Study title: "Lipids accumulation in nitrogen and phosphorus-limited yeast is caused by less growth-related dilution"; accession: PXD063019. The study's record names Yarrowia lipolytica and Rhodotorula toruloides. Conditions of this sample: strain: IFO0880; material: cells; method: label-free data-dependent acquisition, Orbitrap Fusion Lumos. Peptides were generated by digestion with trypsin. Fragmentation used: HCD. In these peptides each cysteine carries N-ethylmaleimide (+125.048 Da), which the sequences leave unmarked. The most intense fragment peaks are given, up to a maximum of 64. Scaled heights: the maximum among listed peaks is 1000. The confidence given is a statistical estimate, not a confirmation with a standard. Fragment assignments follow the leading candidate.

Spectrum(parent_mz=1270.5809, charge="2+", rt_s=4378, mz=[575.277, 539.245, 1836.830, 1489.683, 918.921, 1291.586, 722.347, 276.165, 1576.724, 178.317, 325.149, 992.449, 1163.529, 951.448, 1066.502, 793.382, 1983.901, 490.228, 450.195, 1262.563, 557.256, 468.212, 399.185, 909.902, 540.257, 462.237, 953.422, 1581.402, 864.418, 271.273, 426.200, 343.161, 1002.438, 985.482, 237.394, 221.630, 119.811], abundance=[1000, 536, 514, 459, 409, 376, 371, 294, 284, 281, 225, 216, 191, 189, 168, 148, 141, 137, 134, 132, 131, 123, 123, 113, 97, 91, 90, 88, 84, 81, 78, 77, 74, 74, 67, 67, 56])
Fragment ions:
m/z 276.165: y2 +TR
m/z 575.277: y5 +PSD
m/z 722.347: y6 +F
m/z 793.382: y7 +A
m/z 864.418: y8 +A
m/z 951.448: y9 +S
m/z 1291.586: y12 +PQD
m/z 1489.683: y14 +PT
m/z 1576.724: y15 +S
m/z 1836.830: y17 +PY
m/z 918.921: y17++
m/z 1983.901: y18 +F
m/z 992.449: y18++
m/z 1163.529: y22++
m/z 399.185: b4
m/z 557.256: b6 +SA
m/z 468.212: b5-H2O
m/z 539.245: b6-H2O
m/z 343.161: PSSA internal
m/z 490.228: PSSAF internal
Proposed sequence: [Acetyl]-ATPSSAFPYSPTPQDSAAFPSDTR (high)
Modified residues: acetylation on the N-terminus; Calculated mass: 2539.1503 Da; Mass error: -1.2 ppm; Intensity explained: 75%